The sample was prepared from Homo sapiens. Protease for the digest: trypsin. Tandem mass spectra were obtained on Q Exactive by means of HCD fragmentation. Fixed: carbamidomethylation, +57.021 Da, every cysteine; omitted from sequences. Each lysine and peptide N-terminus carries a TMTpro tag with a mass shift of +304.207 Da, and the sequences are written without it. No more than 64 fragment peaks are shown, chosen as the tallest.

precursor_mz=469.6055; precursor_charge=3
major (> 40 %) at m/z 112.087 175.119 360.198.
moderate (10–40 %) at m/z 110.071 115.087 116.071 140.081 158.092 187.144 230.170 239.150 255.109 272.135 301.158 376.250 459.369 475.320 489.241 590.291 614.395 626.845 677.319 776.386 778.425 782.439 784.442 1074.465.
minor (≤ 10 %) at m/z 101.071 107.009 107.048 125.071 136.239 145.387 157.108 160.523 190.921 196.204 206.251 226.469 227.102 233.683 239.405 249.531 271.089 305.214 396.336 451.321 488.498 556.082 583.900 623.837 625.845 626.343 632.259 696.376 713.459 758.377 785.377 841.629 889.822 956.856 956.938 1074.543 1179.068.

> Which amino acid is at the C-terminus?
R (arginine).

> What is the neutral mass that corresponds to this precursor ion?
Neutral mass: 1405.795 Da; formula: (m/z − 1.00728) × 3.

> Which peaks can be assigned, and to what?
112.09 is immonium R-NH3; 157.11 is y1-H2O; 158.09 is y1-NH3; 175.12 is y1; 272.14 is y2-NH3; 305.21 is intact tag; 360.20 is y3; 376.25 is b1; 475.32 is b2; 489.24 is y4; 590.29 is y5; 614.40 is b3-NH3; 677.32 is y6; 713.46 is b4-NH3; 758.38 is y7-H2O; 776.39 is y7

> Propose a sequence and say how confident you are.
AVRVSTEANR, probability 0.99

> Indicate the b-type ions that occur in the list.
b1 and b2.

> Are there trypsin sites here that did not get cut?
1 altogether: after R3.

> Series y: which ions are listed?
y1, y3, y4, y5, y6 and y7.